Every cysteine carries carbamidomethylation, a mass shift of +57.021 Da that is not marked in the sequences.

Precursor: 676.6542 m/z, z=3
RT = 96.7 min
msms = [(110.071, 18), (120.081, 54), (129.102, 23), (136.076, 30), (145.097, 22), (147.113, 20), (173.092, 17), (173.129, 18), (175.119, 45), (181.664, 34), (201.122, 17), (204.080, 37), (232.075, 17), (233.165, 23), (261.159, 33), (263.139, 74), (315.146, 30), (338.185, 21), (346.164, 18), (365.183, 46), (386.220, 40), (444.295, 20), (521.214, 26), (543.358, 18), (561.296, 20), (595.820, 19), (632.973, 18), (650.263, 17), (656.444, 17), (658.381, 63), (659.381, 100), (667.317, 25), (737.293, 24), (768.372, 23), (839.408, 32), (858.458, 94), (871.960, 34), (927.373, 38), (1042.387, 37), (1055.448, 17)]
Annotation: 175.119 -> y1 +R, 521.214 -> y4 +ACD, 650.263 -> y5 +E, 737.293 -> y6 +S, 927.373 -> y7 +W(kyn), 1042.387 -> y8 +D, 261.159 -> b2 +IF, 233.165 -> a2, 120.081 -> imm F
Sequences that fit:
1) IFAIAAQTAVDW(kyn)SEACDR, about even
Precursor neutral mass: 2026.941 Da

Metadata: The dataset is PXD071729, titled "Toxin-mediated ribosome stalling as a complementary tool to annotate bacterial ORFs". The sample was taken from Mycobacterium tuberculosis H37Rv. Digestion enzyme: trypsin. The mass spectrometer used for acquisition was Orbitrap Eclipse.